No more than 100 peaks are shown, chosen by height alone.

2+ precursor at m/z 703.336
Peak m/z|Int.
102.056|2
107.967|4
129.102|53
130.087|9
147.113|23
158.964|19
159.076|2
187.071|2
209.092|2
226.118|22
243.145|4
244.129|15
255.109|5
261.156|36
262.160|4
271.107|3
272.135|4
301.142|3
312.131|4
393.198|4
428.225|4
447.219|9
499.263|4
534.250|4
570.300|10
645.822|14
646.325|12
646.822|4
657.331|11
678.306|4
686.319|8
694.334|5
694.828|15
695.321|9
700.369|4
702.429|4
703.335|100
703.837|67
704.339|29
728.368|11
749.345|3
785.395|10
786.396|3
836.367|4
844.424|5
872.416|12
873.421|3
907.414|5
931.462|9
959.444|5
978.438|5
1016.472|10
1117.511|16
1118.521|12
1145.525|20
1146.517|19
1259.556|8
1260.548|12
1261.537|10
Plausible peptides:
  DRGVAASAGSSGENK - 99%
Modified residues: none; Chemical formula: C54H92N20O24; Calculated mass: 1404.6593 Da; Explained intensity: 84%; Bond coverage: 13 of 14; From protein: Replication factor C subunit 4 (RFC4, P35249); Precursor neutral mass: 1404.657 Da
Peak identities: y1 = 147.113, y2 = 261.156, y4 = 447.219, y5 = 534.250, y7 = 678.306, y8 = 749.345, y9 = 836.367, y10 = 907.414, y11 = 978.438, y14^2 = 645.822, b2 = 272.135, b4 = 428.225, b5 = 499.263, b6 = 570.300, b7 = 657.331, b8 = 728.368, b9 = 785.395, b9^2 = 393.198, b10 = 872.416, b11 = 959.444, b12 = 1016.472, b13 = 1145.525, b14 = 1259.556, y1-H2O = 129.102, y1-NH3 = 130.087, y2-H2O = 243.145, y2-NH3 = 244.129, y13-NH3 = 1117.511, b2-NH3 = 255.109, b3-NH3 = 312.131, a8 = 700.369, a10 = 844.424, a11 = 931.462, p-H2O^2 = 694.334, p-NH3^2 = 694.828, p^2 = 703.335, internal AS = 159.076, internal GE = 187.071, immonium E = 102.056, y2 M+1 = 262.160, y14^2 M+1 = 646.325, y14^2 M+2 = 646.822, p^2 M+1 = 703.837, p^2 M+2 = 704.339, b9 M+1 = 786.396, b10 M+1 = 873.421, y13-NH3 M+1 = 1118.521

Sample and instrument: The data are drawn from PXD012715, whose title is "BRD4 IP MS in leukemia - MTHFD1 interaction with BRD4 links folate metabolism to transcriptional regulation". The sample analysed here came from Homo sapiens. Sample conditions: material: nuclear extract of leukemia cells; extract: BRD4 immunopurification, on-bead digest. Cleaved with trypsin. Acquired on Q Exactive with HCD.